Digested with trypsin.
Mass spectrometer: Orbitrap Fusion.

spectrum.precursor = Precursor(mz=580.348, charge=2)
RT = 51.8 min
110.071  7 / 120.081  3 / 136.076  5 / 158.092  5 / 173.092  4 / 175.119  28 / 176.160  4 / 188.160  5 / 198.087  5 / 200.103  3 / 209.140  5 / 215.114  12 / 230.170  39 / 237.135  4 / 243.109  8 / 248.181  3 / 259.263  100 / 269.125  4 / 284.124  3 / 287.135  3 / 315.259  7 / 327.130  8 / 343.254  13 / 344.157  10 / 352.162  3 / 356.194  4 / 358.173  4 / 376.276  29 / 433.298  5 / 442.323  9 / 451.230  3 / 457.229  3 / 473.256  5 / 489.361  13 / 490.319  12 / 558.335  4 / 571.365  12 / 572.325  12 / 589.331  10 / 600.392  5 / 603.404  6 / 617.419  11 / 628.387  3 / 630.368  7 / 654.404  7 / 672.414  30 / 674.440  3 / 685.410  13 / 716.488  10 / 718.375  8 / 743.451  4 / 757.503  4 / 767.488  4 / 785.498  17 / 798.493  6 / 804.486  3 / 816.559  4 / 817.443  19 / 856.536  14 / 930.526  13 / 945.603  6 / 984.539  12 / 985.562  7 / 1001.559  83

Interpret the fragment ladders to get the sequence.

With a charge of 2+, the precursor at m/z 580.348 amounts to 1158.681 Da as a neutral molecule.

y series (read from the C-terminus; start 19.018, water plus a proton):
y1 175.119: +156.101 = R
y? 589.331: +414.212 = a gap of unknown composition
y? 718.375: +129.044 = E
y? 817.443: +99.068 = V
MH+ minus the last y ion: 342.25 = L/I with the terminal +229.16

b series read N-terminus first; origin at a proton (1.007):
b1 343.254: +342.247 = L/I with the terminal +229.16
b2 442.323: +99.069 = V
b3 571.365: +129.042 = E
b4 672.414: +101.049 = T
b5 785.498: +113.084 = L/I
b6 856.536: +71.038 = A
How far from the last b ion to MH+ minus water? 285.14 = a gap, perhaps E + R, or V + W

Given the precursor mass, the b ion at 856.536 and the y ion at 175.119 break bonds that are 129.04 apart: E

The matched sequence, [TMT6plex]-LVETLAER, has a theoretical mass of 1158.681 Da. The mass differences alone cannot distinguish L from I.

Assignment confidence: 99%
Explained peaks:
| m/z | ion |
|---|---|
| 175.119 | y1 |
| 589.331 | y5 |
| 718.375 | y6 |
| 817.443 | y7 |
| 343.254 | b1 |
| 442.323 | b2 |
| 571.365 | b3 |
| 672.414 | b4 |
| 785.498 | b5 |
| 856.536 | b6 |
| 158.092 | y1-NH3 |
| 287.135 | y2-NH3 |
| 358.173 | y3-NH3 |
| 654.404 | b4-H2O |
| 767.488 | b5-H2O |
| 315.259 | a1 |
| 757.503 | a5 |
| 230.170 | tag ion |